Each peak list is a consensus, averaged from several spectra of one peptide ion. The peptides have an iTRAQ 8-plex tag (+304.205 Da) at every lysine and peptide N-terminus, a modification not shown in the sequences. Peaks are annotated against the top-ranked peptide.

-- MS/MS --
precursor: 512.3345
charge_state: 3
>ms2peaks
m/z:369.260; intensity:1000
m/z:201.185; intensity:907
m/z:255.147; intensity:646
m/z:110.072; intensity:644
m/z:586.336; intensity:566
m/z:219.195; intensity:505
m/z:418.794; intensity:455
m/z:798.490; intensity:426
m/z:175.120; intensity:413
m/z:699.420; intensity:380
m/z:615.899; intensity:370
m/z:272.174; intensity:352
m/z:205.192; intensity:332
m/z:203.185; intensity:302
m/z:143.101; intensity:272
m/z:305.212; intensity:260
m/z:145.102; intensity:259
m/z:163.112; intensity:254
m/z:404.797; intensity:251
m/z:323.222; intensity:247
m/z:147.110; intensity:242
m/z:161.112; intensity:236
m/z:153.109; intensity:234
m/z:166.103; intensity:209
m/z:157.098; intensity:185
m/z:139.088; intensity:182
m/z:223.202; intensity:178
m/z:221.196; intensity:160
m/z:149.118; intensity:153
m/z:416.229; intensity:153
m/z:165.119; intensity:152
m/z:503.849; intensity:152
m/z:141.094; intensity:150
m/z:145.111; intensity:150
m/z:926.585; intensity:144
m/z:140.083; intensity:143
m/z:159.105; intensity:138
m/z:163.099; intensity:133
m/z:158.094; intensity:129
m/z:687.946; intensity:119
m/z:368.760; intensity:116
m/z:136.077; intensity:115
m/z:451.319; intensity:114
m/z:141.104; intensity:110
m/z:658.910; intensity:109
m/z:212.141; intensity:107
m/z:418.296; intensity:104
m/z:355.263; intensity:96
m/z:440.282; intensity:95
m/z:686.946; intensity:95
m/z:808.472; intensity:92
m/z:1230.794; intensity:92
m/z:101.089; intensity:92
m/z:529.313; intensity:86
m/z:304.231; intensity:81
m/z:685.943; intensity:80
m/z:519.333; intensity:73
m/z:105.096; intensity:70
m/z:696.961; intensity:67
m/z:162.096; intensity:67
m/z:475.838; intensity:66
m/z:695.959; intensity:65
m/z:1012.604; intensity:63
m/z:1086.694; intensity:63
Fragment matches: y_1 = 175.120, y_2 = 272.174, y_4 = 416.229, y_5 = 529.313, y_6 = 586.336, y_7 = 699.420, y_8 = 798.490, b_1²⁺ = 369.260, b_2²⁺ = 418.794, b_4²⁺ = 503.849, y_1-NH3 = 158.094, y_2-NH3 = 255.147, intact tag = 305.212
Top candidate: KVIGIGSPR (confident)
Modified residues: only the fixed ones; Elemental formula: C55[13C]14H123N19[15N]2O17; Calculated mass: 1533.9816 Da; Explained intensity: 35%; Protein match: NADH-quinone oxidoreductase subunit G (nuoG, P33602); Protein positions: 311-319; Order not shown by the fragments: G6-S7

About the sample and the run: Organism(s): Escherichia coli. Fragmented by HCD.